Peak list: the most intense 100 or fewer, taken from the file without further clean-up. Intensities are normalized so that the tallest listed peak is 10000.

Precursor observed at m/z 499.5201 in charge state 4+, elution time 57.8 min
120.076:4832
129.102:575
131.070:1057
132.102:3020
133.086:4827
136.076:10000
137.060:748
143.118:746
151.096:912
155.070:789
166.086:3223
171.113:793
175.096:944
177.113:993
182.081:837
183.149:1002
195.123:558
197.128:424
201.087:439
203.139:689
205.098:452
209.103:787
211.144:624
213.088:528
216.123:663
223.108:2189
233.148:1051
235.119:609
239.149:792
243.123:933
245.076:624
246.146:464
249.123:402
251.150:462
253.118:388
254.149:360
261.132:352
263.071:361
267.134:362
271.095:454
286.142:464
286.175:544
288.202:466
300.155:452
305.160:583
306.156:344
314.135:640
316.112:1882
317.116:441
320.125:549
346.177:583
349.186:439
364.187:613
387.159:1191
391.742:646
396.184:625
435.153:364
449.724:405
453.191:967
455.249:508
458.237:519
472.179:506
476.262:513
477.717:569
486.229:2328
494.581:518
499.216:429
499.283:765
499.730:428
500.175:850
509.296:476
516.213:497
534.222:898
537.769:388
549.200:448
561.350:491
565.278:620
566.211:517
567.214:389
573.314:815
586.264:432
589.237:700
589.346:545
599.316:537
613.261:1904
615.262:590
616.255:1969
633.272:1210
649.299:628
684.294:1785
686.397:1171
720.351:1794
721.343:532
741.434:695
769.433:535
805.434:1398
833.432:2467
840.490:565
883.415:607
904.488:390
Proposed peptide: DRDVLNQLHVQLM(ox)ELR
P(correct): 90%
Modified residues: oxidation on M13
Formula: C84H143N27O27S
Calculated mass: 1994.0367 Da
Bonds covered: 6 of 15
Protein's organism: Homo sapiens
Precursor neutral mass: 1994.051 Da
Fragment annotation:
- y2, 288.202
- y6, 805.434
- y7, 904.488
- b3, 387.159
- b4, 486.229
- b5, 599.316
- b5++, 300.155
- y7-CH4SO, 840.490
- b9-NH3++, 537.769
- a4, 458.237

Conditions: The sample comes from Homo sapiens. The workflow contained no protease digestion step. The instrument in this experiment was Q Exactive.